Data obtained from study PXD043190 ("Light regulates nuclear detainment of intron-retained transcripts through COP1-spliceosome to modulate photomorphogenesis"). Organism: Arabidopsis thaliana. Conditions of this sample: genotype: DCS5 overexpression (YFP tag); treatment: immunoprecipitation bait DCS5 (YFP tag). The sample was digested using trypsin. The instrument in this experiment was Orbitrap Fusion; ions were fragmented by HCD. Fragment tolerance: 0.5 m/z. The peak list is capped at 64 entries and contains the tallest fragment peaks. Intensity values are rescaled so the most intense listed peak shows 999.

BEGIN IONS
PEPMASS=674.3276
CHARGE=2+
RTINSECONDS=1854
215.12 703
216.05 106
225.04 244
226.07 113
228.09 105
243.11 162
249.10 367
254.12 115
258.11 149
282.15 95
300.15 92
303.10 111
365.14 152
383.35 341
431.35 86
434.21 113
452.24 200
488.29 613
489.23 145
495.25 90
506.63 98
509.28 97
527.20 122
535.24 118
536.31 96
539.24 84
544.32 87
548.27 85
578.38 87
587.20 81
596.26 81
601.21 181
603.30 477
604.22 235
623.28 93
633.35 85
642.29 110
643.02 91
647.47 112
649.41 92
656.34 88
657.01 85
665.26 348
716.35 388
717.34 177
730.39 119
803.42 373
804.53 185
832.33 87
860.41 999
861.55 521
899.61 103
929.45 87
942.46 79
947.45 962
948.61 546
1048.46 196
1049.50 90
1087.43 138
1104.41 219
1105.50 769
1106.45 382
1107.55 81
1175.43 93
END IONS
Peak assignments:
  860.41 y8
  947.45 y9
  1105.50 y11
  215.12 a2
  488.29 y4
  948.61 y9 isotope
  861.55 y8 isotope
  603.30 y5
  716.35 y6
  1106.45 y11 isotope
  803.42 y7
  665.26 precursor-H2O++
  225.04 b2-H2O
  604.22 y5 isotope
  1048.46 y10
  804.53 y7 isotope
  717.34 y6 isotope
  243.11 b2
  489.23 y4 isotope
  527.20 b6-H2O
  303.10 y2
  282.15 b3-H2O
  300.15 b3
  1049.50 y10 isotope
  929.45 y9-H2O
Best candidate: ELGTSGSLDGQQR
How sure: confident
Modified residues: none
Elemental formula: C53H90N18O23
Calculated monoisotopic mass: 1346.6426 Da
Mass error: -1.5 ppm
Explained intensity: 66%
Backbone bonds with an ion: 9 of 12
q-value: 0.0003
Neutral mass: 1346.641 Da
Order not fixed by the main ion series: E1-L2, G10-Q11, Q12-R13